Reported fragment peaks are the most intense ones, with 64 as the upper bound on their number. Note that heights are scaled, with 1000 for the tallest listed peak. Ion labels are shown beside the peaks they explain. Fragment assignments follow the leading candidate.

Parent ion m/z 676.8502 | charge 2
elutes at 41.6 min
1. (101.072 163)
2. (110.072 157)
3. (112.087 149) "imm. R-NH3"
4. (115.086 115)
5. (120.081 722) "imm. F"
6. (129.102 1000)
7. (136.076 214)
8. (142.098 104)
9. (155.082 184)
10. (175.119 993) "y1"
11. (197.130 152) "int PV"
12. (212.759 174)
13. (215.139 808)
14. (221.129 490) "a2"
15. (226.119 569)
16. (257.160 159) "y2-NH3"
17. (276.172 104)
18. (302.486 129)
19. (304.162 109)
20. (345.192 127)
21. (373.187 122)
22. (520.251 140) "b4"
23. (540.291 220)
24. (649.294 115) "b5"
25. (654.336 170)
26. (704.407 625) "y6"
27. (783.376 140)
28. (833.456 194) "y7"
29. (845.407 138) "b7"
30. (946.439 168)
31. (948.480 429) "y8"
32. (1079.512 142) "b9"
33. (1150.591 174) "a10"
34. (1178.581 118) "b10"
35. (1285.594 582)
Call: TFRDEPVSFVR
Estimated probability: 99%
Other possibilities: none found
PTMs: none | Elemental formula: C61H93N17O18 | Source protein: tRNA (guanine-N(7)-)-methyltransferase (trmB, A0AAJ5V6S3) | Neutral mass: 1351.686 Da | Order not shown by the fragments: T1-R3, P6-V7, S8-F9
Probable co-eluting peptide: EIPGAFKPNQYENPNGPR, charge 3, m/z 676.67; its peaks: y5 540.291, y6 654.336, y7 783.376, y8 946.439, y11 1285.594

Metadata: Taxon: Microbacterium sp. Conditions of this sample: strain: HG3. Proteins were digested with trypsin. Acquisition instrument: Q Exactive HF.